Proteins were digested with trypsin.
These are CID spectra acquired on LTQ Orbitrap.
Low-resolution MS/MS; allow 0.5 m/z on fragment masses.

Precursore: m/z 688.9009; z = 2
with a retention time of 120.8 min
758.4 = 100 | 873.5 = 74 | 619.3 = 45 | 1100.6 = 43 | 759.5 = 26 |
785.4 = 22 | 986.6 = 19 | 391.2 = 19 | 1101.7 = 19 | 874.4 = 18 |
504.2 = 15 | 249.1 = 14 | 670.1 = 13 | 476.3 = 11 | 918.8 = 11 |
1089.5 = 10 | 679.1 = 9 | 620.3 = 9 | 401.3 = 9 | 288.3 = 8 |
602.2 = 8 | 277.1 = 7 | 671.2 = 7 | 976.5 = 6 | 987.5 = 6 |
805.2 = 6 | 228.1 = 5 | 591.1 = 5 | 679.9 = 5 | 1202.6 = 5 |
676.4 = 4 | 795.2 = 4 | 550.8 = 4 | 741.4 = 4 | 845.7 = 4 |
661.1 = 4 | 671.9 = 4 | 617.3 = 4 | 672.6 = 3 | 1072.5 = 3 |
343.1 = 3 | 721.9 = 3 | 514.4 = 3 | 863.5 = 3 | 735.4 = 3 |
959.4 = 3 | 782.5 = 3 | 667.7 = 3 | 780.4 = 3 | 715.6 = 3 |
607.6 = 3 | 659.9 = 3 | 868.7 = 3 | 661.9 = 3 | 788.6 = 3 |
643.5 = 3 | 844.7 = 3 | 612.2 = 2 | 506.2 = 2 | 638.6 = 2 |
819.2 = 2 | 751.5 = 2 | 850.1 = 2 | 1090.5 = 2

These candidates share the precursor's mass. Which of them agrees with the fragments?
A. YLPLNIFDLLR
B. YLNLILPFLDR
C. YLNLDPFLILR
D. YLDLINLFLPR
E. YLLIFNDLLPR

Final answer: C, YLNLDPFLILR.

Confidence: very strong
Marked peaks: a2 249.1, b2 277.1, y2 288.3, b3 391.2, y3 401.3, a4 476.3, b4 504.2, y4 514.4, y9^2+ 550.8, b5-NH3 602.2, b5 619.3, b5 13C 620.3, y6-NH3 741.4, y6 758.4, y6 13C 759.5, b7 863.5, y7 873.5, y7 13C 874.4, b8-NH3 959.4, b8 976.5, y8 986.6, y8 13C 987.5, b9-NH3 1072.5, b9 1089.5, b9 13C 1090.5, y9 1100.6, y9 13C 1101.7, b10 1202.6